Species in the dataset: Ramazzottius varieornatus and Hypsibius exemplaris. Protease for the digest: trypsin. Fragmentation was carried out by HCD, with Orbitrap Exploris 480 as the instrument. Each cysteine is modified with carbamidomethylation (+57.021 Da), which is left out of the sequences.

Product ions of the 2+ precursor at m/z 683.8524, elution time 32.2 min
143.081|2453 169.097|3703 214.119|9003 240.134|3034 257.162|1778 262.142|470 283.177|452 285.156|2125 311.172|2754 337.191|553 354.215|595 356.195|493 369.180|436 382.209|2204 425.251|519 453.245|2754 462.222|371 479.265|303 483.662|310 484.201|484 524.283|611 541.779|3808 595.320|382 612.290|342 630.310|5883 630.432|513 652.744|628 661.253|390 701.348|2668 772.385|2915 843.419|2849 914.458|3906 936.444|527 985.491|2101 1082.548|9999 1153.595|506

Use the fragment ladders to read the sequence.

The uncharged mass of the precursor at m/z 683.8524 (2+) is 1365.690 Da.

Start at 19.018 (water plus a proton) and follow the y series from the C-terminus:
y2 262.142: +243.124 = a gap, perhaps D + K, or R + S
y4 462.222: +200.080 = a gap, perhaps A + E
y6 630.310: +168.088 = a gap, perhaps A + P
y7 701.348: +71.038 = A
y8 772.385: +71.037 = A
y9 843.419: +71.034 = A
y10 914.458: +71.039 = A
y11 985.491: +71.033 = A
y12 1082.548: +97.057 = P
y13 1153.595: +71.047 = A
Delta (MH+ - last y): 213.10 = a gap, perhaps N + V

The b-ion series, read from the N-terminus, with a start of 1.007 (one proton):
b2 143.081: +142.074 = a gap consistent with A + A
b3 214.119: +71.038 = A
b4 285.156: +71.037 = A
b5 382.209: +97.053 = P
b6 453.245: +71.036 = A
b7 524.283: +71.038 = A
b8 595.320: +71.037 = A

Reading, N- to C-terminus: {142.074}AAPAAAAA{168.088}{200.080}{243.124} (unresolved stretches are given as masses).

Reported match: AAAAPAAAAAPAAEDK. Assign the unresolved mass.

AA weighs 142.074, for the gap of 142.074.
PA weighs 168.090, for the gap of 168.088.
AE weighs 200.080, for the gap of 200.080.
DK weighs 243.122, for the gap of 243.124.
The whole peptide comes to 1365.689 Da, against 1365.690 measured.

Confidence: firm
Labelled peaks:
- 143.081: b2
- 169.097: internal AP
- 214.119: b3
- 240.134: internal AAP
- 257.162: a4
- 262.142: y2
- 285.156: b4
- 311.172: internal AAAP
- 354.215: a5
- 369.180: internal PAAE
- 382.209: b5
- 425.251: a6
- 453.245: b6
- 462.222: y4
- 484.201: internal PAAED
- 524.283: b7
- 541.779: y12^2
- 595.320: b8
- 630.310: y6
- 701.348: y7
- 772.385: y8
- 843.419: y9
- 914.458: y10
- 985.491: y11
- 1082.548: y12
- 1153.595: y13